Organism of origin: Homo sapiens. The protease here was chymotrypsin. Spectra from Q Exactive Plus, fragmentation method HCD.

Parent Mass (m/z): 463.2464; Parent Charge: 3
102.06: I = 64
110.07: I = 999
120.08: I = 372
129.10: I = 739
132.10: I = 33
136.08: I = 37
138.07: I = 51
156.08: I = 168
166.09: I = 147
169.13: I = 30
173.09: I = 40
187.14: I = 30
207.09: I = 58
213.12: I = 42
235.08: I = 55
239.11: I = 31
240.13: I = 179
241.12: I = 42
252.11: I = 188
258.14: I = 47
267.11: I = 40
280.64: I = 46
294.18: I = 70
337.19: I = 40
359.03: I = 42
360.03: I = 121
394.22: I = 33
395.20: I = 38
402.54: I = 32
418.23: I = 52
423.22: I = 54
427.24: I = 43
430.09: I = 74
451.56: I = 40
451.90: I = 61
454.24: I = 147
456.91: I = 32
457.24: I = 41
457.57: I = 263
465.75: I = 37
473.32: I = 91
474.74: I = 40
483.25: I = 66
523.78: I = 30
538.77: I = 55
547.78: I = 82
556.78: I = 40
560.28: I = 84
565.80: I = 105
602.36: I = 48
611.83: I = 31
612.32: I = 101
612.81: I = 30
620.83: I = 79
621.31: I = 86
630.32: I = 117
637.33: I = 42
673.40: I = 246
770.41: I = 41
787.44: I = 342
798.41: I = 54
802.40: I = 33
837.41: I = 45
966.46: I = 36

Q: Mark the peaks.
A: E immonium 102.06; H immonium 110.07; F immonium 120.08; y1 166.09; int. HE-CO 239.11; b2-H2O 240.13; b2-NH3 241.12; b2 258.14; int. HE 267.11; y4(2+) 280.64; y2 294.18; y5(2+) 337.19; int. HEK 395.20; y3 423.22; parent-NH3(3+) 457.57; y7(2+) 465.75; b8-NH3(2+) 474.74; b8(2+) 483.25; b9-H2O(2+) 538.77; b9(2+) 547.78; y4 560.28; y9(2+) 565.80; b10(2+) 611.83; y10-H2O(2+) 621.31; y10(2+) 630.32; y6 802.40

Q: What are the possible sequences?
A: KEAEKELHEKF 0.99

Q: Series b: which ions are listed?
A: b2, b8, b9 and b10.

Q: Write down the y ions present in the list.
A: y1, y2, y3, y4, y5, y6, y7, y9 and y10.

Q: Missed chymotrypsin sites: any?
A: Missed sites: 1, after L7.

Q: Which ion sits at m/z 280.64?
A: Peak at m/z 280.64, assigned y4(2+): the last 4 residues (HEKF), charge 2+.